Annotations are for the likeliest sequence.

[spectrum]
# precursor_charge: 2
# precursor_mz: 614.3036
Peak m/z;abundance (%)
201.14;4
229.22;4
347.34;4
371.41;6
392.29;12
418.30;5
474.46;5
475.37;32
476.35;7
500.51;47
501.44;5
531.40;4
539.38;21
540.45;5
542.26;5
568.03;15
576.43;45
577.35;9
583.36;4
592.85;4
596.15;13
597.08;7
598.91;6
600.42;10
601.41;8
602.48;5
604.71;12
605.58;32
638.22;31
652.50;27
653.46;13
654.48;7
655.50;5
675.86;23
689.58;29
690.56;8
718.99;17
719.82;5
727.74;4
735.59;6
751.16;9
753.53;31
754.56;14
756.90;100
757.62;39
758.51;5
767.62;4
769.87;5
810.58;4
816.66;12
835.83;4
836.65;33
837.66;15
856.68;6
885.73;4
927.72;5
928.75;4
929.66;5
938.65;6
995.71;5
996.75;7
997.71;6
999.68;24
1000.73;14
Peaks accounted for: 418.30 (y3); 475.37 (y4); 576.43 (y5); 689.58 (y6); 836.65 (y7); 999.68 (y8); 500.51 (y8 2+); 229.22 (b2); 392.29 (b3); 539.38 (b4); 652.50 (b5); 753.53 (b6); 810.58 (b7); 938.65 (b8); 735.59 (b6-H2O); 605.58 (p-H2O 2+); 476.35 (y4 isotope); 540.45 (b4 isotope); 577.35 (y5 isotope); 653.46 (b5 isotope); 690.56 (y6 isotope); 754.56 (b6 isotope); 837.66 (y7 isotope); 1000.73 (y8 isotope)
Possible identities: {"DIYFITGQDR": "99%"}
Molecular formula: C55H82N14O18; Calculated mass: 1226.5932 Da; Bond coverage: 7 of 9; Residues whose order the peaks leave open: D1-I2, D9-R10

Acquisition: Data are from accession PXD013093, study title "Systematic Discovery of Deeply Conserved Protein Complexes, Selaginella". In terms of species, the sample is from Selaginella moellendorffii. The sample: run type: fraction series; material: green tissue; extract: native protein extract, size exclusion chromatography; fraction: SEC fraction 05. The enzyme used for digestion was trypsin. The instrument was Orbitrap Fusion Lumos. Fragments were measured at unit resolution, so match them within 0.5 m/z.